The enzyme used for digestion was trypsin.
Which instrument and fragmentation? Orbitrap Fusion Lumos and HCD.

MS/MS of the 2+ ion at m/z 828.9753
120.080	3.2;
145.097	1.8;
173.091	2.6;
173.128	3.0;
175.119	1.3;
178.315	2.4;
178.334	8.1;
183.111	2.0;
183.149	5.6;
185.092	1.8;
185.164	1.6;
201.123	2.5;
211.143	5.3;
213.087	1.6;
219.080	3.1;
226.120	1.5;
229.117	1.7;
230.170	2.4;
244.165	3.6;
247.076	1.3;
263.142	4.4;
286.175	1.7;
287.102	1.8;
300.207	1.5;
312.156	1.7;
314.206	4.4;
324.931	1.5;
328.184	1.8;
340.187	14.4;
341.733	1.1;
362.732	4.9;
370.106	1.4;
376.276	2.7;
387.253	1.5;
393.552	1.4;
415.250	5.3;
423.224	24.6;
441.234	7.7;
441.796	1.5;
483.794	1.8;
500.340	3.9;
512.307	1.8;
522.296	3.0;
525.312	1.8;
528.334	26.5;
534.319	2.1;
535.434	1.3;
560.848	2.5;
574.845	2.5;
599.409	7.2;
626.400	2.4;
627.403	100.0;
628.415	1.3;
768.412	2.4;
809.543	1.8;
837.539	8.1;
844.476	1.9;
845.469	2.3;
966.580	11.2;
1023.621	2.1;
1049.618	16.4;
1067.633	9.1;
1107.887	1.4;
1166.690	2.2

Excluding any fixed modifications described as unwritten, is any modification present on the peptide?
Yes, namely a TMT 6/10/11-plex tag on the N-terminus.

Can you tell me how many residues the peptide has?
It has 13 residues.

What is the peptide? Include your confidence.
[TMT6plex]-GQLVPLETVLDML
Estimated confidence: confident

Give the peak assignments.
int(TV-CO) at 173.13, int(TV-H2O) at 183.11, int(PL-CO) at 183.15, int(TV) at 201.12, int(PL) at 211.14, int(DM-CO) at 219.08, int(LD) at 229.12, tag ion at 230.17, int(DM) at 247.08, y2 at 263.14, int(TVL) at 314.21, int(VLD) at 328.18, int(PLE) at 340.19, a2 at 387.25, b2 at 415.25, int(PLET) at 441.23, a3 at 500.34, b3 at 528.33, a4 at 599.41, b4 at 627.40, a6 at 809.54, b6 at 837.54, b7 at 966.58, b8-H2O at 1049.62, b8 at 1067.63, b9 at 1166.69

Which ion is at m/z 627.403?
The signal at m/z 627.403 corresponds to b4, namely the first 4 residues (GQLV), charge 1+.

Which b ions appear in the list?
b2, b3, b4, b6, b7, b8 and b9.